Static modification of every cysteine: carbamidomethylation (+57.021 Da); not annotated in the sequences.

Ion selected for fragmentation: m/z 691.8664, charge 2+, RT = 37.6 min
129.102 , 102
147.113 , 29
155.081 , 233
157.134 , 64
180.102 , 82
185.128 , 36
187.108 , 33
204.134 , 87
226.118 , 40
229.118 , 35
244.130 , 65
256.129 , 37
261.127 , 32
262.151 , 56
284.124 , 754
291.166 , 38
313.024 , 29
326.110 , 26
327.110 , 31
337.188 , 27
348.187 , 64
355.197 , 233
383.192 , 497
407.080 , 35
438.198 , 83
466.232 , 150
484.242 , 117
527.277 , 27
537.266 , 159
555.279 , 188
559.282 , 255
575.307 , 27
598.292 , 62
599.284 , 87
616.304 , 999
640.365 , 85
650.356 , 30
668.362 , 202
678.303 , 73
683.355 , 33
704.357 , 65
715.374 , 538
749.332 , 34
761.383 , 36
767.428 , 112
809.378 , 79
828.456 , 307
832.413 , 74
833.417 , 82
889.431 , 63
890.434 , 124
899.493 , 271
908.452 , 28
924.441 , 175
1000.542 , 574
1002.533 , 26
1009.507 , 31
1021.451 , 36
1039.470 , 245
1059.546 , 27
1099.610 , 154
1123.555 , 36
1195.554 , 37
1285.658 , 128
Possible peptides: {"PGEVTALVGPNGSGK": "confident, 99%"}
Calculated mass: 1381.7201 Da; Bonds covered: 12 of 14; Residues whose order the peaks leave open: P1-G2, P10-N11
Peak identities:
129.102 , 102 = y1-H2O
147.113 , 29 = y1
155.081 , 233 = b2
157.134 , 64 = int. AL-CO
180.102 , 82 = unknown
185.128 , 36 = int. AL
187.108 , 33 = y2-NH3
204.134 , 87 = y2
226.118 , 40 = unknown
229.118 , 35 = int. EV
244.130 , 65 = unknown
256.129 , 37 = a3
261.127 , 32 = unknown
262.151 , 56 = unknown
284.124 , 754 = b3
291.166 , 38 = y3
313.024 , 29 = unknown
326.110 , 26 = unknown
327.110 , 31 = unknown
337.188 , 27 = unknown
348.187 , 64 = y4
355.197 , 233 = a4
383.192 , 497 = b4
407.080 , 35 = unknown
438.198 , 83 = unknown
466.232 , 150 = b5-H2O
484.242 , 117 = b5
527.277 , 27 = unknown
537.266 , 159 = b6-H2O
555.279 , 188 = b6
559.282 , 255 = y6
575.307 , 27 = unknown
598.292 , 62 = y7-H2O
599.284 , 87 = y7-NH3
616.304 , 999 = y7
640.365 , 85 = a7
650.356 , 30 = b7-H2O
668.362 , 202 = b7
678.303 , 73 = unknown
683.355 , 33 = p-NH3^2+
704.357 , 65 = unknown
715.374 , 538 = y8
749.332 , 34 = unknown
761.383 , 36 = unknown
767.428 , 112 = b8
809.378 , 79 = unknown
828.456 , 307 = y9
832.413 , 74 = unknown
833.417 , 82 = unknown
889.431 , 63 = unknown
890.434 , 124 = unknown
899.493 , 271 = y10
908.452 , 28 = unknown
924.441 , 175 = unknown
1000.542 , 574 = y11
1002.533 , 26 = unknown
1009.507 , 31 = unknown
1021.451 , 36 = unknown
1039.470 , 245 = unknown
1059.546 , 27 = unknown
1099.610 , 154 = y12
1123.555 , 36 = unknown
1195.554 , 37 = unknown
1285.658 , 128 = unknown

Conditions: Biological source: Homo sapiens. The proteins were cleaved with trypsin. Fragmentation technique: HCD.